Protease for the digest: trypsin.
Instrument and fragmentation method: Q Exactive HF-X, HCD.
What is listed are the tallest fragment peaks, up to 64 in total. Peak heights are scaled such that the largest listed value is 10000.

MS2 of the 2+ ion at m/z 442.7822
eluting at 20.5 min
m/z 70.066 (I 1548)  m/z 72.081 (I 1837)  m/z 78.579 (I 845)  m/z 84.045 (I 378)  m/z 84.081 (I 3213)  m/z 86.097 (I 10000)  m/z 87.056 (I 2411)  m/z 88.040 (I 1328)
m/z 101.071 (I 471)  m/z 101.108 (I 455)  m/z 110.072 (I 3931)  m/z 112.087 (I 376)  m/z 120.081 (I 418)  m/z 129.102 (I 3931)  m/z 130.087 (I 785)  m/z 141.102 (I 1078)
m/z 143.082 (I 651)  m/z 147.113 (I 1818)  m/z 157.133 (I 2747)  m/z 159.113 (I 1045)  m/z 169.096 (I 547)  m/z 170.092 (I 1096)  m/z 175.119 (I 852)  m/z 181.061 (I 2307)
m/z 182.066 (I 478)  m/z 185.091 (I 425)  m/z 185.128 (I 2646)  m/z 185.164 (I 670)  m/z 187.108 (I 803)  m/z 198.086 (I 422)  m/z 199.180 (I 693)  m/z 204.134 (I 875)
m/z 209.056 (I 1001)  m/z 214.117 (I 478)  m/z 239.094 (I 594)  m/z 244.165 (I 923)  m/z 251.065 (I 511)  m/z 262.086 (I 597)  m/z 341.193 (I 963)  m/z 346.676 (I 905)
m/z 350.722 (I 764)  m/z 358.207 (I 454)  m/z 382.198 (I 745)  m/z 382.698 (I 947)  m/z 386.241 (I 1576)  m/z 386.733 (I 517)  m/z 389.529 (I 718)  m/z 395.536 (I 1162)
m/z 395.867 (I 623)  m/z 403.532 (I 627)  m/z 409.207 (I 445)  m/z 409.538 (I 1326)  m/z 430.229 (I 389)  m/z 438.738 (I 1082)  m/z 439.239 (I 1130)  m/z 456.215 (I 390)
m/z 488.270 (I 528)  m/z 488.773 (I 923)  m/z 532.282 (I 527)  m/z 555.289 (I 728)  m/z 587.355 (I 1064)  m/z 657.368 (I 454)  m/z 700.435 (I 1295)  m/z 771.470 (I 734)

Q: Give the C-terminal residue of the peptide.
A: K, lysine.

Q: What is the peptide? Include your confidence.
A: IALTKNPK (high)

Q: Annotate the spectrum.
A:
| m/z | ion |
|---|---|
| 70.066 | immonium P |
| 84.081 | immonium K-NH3 |
| 86.097 | immonium L/I |
| 87.056 | immonium N |
| 101.108 | immonium K |
| 129.102 | y1-H2O |
| 130.087 | y1-NH3 |
| 147.113 | y1 |
| 157.133 | a2 |
| 185.128 | b2 |
| 244.165 | y2 |
| 350.722 | y6++ |
| 358.207 | y3 |
| 386.241 | y7++ |
| 587.355 | y5 |
| 700.435 | y6 |
| 771.470 | y7 |